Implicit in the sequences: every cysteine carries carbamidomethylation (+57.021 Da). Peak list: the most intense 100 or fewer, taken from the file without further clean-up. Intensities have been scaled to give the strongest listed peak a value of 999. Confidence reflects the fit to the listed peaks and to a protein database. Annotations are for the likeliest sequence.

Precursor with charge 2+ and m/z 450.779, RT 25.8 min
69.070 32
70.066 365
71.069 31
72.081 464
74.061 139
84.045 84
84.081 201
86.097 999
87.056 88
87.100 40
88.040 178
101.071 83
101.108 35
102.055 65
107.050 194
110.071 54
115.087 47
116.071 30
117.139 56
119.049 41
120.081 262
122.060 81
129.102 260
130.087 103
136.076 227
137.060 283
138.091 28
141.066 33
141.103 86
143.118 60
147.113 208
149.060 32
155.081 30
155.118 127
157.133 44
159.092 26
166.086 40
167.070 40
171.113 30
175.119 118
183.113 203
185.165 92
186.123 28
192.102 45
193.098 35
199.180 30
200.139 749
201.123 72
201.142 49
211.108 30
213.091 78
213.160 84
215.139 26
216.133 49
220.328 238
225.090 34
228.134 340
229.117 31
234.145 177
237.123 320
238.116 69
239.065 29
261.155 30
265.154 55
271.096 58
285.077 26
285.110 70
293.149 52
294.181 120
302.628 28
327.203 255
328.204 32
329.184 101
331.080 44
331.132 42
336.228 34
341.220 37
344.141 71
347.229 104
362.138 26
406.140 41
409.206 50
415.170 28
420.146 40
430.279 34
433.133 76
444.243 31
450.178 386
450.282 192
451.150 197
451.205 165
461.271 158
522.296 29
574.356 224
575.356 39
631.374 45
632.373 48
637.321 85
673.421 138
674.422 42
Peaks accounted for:
mz,ion
147.11,y1
234.15,y2
347.23,y3
461.27,y4
574.36,y5
673.42,y6
228.13,b2
327.20,b3
129.10,y1-18
130.09,y1-17
216.13,y2-18
444.24,y4-17
211.11,b2-17
87.06,a1
200.14,a2
341.22,int INL
72.08,V immonium
84.08,K-17 immonium
86.10,L/I immonium
101.11,K immonium
87.10,L/I immonium isotope
201.14,a2 isotope
328.20,b3 isotope
575.36,y5 isotope
674.42,y6 isotope
Call: NLVINLSK (99%)
PTMs: none; Molecular formula: C40H73N11O12; Share of listed intensity explained: 43%; Bonds covered: 6 of 7; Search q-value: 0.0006; Precursor neutral mass: 899.543 Da

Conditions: Sample source (organism): Plasmodium falciparum D10. The study characterises the NEDD8 homolog of the malaria parasite Plasmodium falciparum and asks which parasite proteins it is conjugated to. Parasites expressing HA-tagged PfNEDD8 and wild type parasites were lysed and immunoprecipitated with anti-HA antibodies, and the eluates were analysed by LC-MS/MS, with the wild type immunoprecipitate serving as the non-specific control. Conditions of this sample: strain: D10; material: asexual erythrocytic stage parasites (saponin-isolated); genotype: expressing HA-tagged PfNEDD8; treatment: anti-HA immunoprecipitation; medium: RPMI1640-albumax in human erythrocytes; time: asynchronous culture; extract: anti-HA immunoprecipitate, in-gel trypsin digest. The enzyme used for digestion was trypsin. Recorded with HCD fragmentation (instrument: Q Exactive HF).